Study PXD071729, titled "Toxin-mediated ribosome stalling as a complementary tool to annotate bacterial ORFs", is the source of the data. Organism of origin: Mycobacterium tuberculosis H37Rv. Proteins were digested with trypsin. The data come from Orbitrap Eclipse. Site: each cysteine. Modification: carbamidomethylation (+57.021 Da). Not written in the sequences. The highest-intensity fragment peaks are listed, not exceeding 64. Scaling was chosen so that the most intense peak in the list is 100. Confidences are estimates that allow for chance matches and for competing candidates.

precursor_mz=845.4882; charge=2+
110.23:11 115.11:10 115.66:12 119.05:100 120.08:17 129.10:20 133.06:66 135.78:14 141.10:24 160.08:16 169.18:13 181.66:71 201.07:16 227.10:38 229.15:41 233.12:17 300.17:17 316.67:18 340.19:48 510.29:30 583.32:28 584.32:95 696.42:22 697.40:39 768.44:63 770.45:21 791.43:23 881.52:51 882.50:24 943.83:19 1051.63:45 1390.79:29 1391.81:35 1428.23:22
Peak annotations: 584.32 [y(5)], 697.40 [y(6)], 768.44 [y(7)], 881.52 [y(8)], 1051.63 [y(10)], 1390.79 [y(13)], 300.17 [b(2)], 791.43 [b(7)-H2O], 340.19 [internal-PEL], 510.29 [internal-PELGL]
Assignment: LWPELGLLALPQSPR (very likely)
PTMs: none
Mass error: +0.3 ppm
Bonds covered: 6 of 14
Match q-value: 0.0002
Stretches of unproven order: L1-W2, P3-L5, G6-L7, P11-R15